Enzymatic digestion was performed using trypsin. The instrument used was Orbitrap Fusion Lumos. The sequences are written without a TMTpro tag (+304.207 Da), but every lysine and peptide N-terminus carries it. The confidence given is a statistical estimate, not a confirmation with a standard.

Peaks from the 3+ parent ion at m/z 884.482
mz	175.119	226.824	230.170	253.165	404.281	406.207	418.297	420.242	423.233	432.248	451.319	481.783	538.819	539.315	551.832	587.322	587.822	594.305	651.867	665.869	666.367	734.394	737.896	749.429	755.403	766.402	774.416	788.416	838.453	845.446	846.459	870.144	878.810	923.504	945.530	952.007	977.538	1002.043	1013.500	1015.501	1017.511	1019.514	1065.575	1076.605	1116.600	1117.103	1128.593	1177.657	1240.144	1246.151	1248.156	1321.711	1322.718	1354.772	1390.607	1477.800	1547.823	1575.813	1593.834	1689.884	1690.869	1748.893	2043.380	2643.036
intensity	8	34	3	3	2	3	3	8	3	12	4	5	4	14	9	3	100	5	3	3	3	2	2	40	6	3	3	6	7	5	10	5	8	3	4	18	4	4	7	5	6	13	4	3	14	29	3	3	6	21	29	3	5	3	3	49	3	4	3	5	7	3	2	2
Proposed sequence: DSSLRVPN[+0.9840]GVSGTVIDVQVFTR
Posterior probability: 99%
Calculated monoisotopic mass: 2650.4251 Da
Explained intensity: 61%
Neutral mass: 2650.424 Da
Fragment matches:
587.822  b8^2+
1477.800  y14
749.429  y6
1117.103  y21^2+ isotope
952.007  b16^2+
1116.600  y21^2+
432.248  b5^2+
846.459  b5-NH3
878.810  p-NH3^3+
175.119  y1
420.242  b1
788.416  b13^2+
1689.884  y16
481.783  b6^2+
1322.718  y12 isotope
845.446  y16^2+
594.305  b3
1575.813  b13
945.530  b6-NH3
1065.575  b18^2+
977.538  y8
1321.711  y12
666.367  b10^2+ isotope
665.869  b10^2+
1076.605  y9
423.233  y3
1177.657  y10
406.207  y3-NH3
737.896  b12^2+